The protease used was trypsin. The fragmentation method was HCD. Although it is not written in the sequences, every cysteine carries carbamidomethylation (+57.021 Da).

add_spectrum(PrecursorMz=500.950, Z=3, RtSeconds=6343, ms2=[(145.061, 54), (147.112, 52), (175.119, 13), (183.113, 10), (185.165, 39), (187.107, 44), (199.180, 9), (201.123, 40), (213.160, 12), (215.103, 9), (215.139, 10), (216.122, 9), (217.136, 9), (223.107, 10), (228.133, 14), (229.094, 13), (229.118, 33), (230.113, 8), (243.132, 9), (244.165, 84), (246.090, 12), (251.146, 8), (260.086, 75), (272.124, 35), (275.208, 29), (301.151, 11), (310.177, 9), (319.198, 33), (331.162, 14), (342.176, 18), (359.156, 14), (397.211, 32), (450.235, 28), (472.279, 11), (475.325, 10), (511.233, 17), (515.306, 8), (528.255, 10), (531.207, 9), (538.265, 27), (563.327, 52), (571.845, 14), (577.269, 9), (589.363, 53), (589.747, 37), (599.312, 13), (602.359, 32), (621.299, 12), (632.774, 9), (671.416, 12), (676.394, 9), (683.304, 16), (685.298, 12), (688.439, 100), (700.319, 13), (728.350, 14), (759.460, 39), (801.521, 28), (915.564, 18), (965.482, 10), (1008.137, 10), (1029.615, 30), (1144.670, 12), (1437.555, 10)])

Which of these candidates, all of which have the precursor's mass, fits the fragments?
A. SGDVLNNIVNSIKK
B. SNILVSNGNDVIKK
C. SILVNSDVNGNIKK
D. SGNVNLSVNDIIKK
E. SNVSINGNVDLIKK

A, which is SGDVLNNIVNSIKK.

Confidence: confident
Labelled peaks:
145.061 b2
147.112 y1
260.086 b3
272.124 int. GDV
275.208 y2
301.151 int. VNS
331.162 a4
342.176 int. LNN
359.156 b4
475.325 y4
515.306 y9++
563.327 y10-NH3++
571.845 y10++
589.363 y5
671.416 y6-NH3
683.304 b7-NH3
688.439 y6
700.319 b7
801.521 y7
915.564 y8
1029.615 y9